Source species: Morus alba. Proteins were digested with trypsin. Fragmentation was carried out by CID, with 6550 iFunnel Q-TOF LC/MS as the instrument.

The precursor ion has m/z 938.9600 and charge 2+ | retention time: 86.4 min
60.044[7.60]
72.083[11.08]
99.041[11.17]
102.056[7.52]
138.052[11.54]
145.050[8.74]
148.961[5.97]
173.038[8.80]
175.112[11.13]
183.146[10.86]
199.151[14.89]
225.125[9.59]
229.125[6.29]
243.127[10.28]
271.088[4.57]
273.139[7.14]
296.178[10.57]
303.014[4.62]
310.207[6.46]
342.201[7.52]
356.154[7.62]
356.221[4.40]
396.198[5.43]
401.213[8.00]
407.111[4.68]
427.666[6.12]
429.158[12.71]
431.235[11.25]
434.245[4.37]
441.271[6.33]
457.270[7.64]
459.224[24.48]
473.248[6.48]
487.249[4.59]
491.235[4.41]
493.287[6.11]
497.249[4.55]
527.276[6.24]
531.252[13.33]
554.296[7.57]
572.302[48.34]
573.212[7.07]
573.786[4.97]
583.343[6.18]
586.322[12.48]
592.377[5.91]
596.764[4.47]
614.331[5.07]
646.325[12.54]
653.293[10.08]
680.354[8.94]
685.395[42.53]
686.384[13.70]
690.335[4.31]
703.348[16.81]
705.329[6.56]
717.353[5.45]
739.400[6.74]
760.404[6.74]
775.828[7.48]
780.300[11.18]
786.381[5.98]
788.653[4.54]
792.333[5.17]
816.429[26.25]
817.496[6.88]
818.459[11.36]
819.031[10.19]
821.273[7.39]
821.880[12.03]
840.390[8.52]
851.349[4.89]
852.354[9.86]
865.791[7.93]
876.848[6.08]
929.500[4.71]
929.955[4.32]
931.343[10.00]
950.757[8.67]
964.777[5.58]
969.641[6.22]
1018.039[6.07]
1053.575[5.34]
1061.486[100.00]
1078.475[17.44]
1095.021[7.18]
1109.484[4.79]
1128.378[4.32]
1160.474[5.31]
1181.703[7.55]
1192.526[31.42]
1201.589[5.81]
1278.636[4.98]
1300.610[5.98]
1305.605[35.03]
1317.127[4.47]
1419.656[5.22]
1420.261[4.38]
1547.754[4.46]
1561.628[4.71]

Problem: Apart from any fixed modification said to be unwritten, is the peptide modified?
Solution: Yes, it carries carbamidomethylation on C11.

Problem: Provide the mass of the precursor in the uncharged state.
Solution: Neutral mass = 2 × (m/z − 1.00728) = 1875.905 Da.

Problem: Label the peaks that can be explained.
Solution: [(491.235, "y4"), (780.300, "y6 +C[Carbamidomethyl]E"), (851.349, "y7 +A"), (1061.486, "y9 +PI"), (531.252, "y9(2+)"), (1192.526, "y10 +M"), (596.764, "y10(2+)"), (1305.605, "y11 +I"), (1547.754, "y13 +EL"), (459.224, "b4"), (572.302, "b5 +L"), (685.395, "b6 +I"), (816.429, "b7 +M"), (554.296, "b5-H2O"), (929.955, "prec-H2O(2+)"), (342.201, "internal VEL"), (441.271, "internal VVEL"), (72.083, "Imm-V"), (102.056, "Imm-E")]

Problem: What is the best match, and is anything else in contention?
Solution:
- MVVELIMPIAC[Carbamidomethyl]EQGMR (prob. 99%)

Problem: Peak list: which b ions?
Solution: b4, b5, b6 and b7.